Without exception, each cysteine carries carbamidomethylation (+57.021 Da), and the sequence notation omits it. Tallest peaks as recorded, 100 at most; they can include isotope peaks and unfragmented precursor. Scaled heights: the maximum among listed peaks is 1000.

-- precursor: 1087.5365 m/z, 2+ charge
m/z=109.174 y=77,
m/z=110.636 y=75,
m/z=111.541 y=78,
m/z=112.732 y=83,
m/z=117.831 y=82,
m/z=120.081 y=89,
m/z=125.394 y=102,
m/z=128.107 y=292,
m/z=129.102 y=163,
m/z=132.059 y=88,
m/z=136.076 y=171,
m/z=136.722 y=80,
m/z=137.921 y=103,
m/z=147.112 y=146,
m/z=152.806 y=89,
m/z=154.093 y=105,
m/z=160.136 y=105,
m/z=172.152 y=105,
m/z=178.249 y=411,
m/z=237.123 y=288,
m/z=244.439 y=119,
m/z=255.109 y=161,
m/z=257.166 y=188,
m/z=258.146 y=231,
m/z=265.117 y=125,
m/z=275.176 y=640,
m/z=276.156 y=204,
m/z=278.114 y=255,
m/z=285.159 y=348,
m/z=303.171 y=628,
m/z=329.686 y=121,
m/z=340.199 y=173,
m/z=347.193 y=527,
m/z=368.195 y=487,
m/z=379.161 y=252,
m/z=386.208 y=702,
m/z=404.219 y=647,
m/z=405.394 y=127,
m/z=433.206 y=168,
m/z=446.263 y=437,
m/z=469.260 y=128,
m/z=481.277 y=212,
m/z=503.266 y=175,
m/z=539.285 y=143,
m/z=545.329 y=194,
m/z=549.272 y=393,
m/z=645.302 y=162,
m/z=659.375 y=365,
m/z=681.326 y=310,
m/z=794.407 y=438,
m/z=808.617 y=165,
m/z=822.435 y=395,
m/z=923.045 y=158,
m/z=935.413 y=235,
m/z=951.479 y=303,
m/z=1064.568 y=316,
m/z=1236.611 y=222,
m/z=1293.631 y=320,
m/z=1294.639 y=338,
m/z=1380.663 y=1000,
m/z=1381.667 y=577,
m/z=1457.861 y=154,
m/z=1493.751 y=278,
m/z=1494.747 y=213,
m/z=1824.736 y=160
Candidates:
1. (ac)-LFTYNISGGDIEYNVVAEK: fairly confident, 90%
Intensity explained: 71% | Bond coverage: 15 of 18 | Precursor neutral mass: 2173.058 Da | Stretches of unproven order: L1-F2, Y4-N5, G9-D10
Peaks accounted for:
mz,ion
147.112,y1
276.156,y2
347.193,y3
446.263,y4
545.329,y5
659.375,y6
822.435,y7
951.479,y8
1064.568,y9
1236.611,y11
1293.631,y12
1380.663,y13
1493.751,y14
303.171,b2
404.219,b3
681.326,b5
794.407,b6
129.102,y1-H2O
258.146,y2-H2O
285.159,b2-H2O
386.208,b3-H2O
549.272,b4-H2O
128.107,a1
275.176,a2
237.123,internal TY-CO
265.117,internal TY
278.114,internal YN
379.161,internal TYN
120.081,imm F
136.076,imm Y
1294.639,y12 iso1
1381.667,y13 iso1
1494.747,y14 iso1

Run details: The sample analysed here came from Prevotella intermedia ATCC 25611 = DSM 20706. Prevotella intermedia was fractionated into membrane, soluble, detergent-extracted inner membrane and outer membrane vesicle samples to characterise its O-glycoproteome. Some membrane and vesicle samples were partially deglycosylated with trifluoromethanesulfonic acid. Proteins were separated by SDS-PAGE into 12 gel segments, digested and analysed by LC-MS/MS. Recorded for this sample: strain: ATCC 25611. Digestion was done with trypsin. Data acquired on Orbitrap Fusion Lumos.